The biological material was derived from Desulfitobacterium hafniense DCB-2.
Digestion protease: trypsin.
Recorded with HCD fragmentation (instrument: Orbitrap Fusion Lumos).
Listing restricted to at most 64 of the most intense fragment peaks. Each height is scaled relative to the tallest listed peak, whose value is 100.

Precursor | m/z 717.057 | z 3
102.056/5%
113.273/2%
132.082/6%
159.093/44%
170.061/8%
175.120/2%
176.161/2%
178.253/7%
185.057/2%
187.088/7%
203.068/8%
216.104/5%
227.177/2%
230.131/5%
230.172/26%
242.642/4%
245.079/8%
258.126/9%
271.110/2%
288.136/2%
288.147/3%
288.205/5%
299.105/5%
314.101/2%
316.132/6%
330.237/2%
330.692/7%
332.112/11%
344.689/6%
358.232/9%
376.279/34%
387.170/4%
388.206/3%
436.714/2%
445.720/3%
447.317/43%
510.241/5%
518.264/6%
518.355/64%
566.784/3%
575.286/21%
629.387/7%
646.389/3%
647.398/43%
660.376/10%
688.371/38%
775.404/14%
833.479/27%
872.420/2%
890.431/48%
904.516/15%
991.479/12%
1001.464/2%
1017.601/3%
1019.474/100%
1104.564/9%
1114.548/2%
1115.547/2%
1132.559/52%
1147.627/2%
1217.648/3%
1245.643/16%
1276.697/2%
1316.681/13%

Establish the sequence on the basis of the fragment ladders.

Precursor record: m/z 717.057 | charge 3+ | neutral mass 2148.149 Da.

Reading from the C-terminal end, the y series starts at water plus a proton (19.018):
y1 376.279: +357.261 = K(+229.16)
y2 447.317: +71.038 = A
y3 518.355: +71.038 = A
y4 647.398: +129.043 = E
y5 833.479: +186.081 = W
y6 904.516: +71.037 = A
y7 1017.601: +113.085 = L/I
From the end of the y ladder to the whole peptide (MH+): 1131.56 = a gap (residues unknown)

Reading from the N-terminal end, the b series starts at a proton (1.007):
b1 358.232: +357.225 = Q with the terminal +229.16
b2 518.264: +160.032 = C(+57.02)
b3 575.286: +57.022 = G
b4 688.371: +113.085 = L/I
b5 775.404: +87.033 = S
b6 890.431: +115.027 = D
b7 1019.474: +129.043 = E
b8 1132.559: +113.085 = L/I
b9 1245.643: +113.084 = L/I
b10 1316.681: +71.038 = A

[TMT6plex]-QC[Carbamidomethyl]GISDELLAWEAAK[TMT6plex], calculated mass 2148.129 Da, is the peptide that was matched. Caveat: nothing in these steps tells L from I.

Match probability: 99%
Interpreted peaks: y1+ at 376.279 | y2+ at 447.317 | y3+ at 518.355 | y4+ at 647.398 | y5+ at 833.479 | y6+ at 904.516 | y7+ at 1017.601 | b1+ at 358.232 | b2+ at 518.264 | b3+ at 575.286 | b4+ at 688.371 | b5+ at 775.404 | b6+ at 890.431 | b7+ at 1019.474 | b8+ at 1132.559 | b9+ at 1245.643 | b10+ at 1316.681 | y4-H2O+ at 629.387 | b6-H2O+ at 872.420 | b7-H2O+ at 1001.464 | b8-H2O+ at 1114.548 | a1+ at 330.237 | a4+ at 660.376 | a7+ at 991.479 | a8+ at 1104.564 | a9+ at 1217.648 | int SD-H2O at 185.057 | int SD at 203.068 | int LL at 227.177 | int AW-CO at 230.131 | int DE at 245.079 | int AW at 258.126 | int WE-CO at 288.136 | int SDE-H2O at 314.101 | int WE at 316.132 | int SDE at 332.112 | int AWE at 387.170 | imm E at 102.056 | imm W at 159.093 | cleaved tag at 230.172 | b8-H2O+ 13C at 1115.547